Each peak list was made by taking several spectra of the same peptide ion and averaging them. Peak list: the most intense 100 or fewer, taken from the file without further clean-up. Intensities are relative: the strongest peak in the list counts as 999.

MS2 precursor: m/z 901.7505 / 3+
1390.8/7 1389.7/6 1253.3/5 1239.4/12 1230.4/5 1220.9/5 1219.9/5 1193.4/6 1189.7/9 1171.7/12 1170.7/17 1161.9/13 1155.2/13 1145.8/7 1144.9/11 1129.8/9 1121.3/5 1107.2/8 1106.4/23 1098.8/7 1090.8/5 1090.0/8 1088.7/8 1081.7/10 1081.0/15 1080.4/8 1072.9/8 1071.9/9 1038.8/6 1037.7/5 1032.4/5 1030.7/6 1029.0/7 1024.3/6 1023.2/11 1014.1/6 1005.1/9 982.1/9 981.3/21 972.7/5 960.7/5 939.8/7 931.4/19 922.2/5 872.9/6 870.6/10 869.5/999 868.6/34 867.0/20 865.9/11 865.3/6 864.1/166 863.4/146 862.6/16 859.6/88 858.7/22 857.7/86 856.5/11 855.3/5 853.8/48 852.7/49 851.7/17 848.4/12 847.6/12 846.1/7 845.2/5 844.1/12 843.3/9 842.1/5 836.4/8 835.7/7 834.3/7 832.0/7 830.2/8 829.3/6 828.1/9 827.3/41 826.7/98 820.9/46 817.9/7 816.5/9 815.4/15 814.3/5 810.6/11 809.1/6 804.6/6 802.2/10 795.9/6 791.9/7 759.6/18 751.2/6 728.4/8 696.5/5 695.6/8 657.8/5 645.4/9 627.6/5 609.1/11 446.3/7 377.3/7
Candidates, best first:
1. KHEHISNNNSLDKTIES(+79.97)DDKNGK, probability 0.35
2. KHEHISNNNS(+79.97)LDKTIESDDKNGK, probability 0.25
3. KHEHISNNNSLDKT(+79.97)IESDDKNGK, probability 0.15
4. KHEHIS(+79.97)NNNSLDKTIESDDKNGK, probability 0.10
Peak annotations, assuming the first: 863.4 (y15-H2O²⁺); 981.3 (y18-H3PO4²⁺); 1106.4 (y20-H3PO4²⁺); 826.7 (y22-H3PO4³⁺); 857.7 (b15-H2O²⁺); 869.5 (parent-H3PO4³⁺)

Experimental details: The sample derives from Plasmodium falciparum. Precursors were fragmented using CID. Fragment tolerance: 0.5 m/z.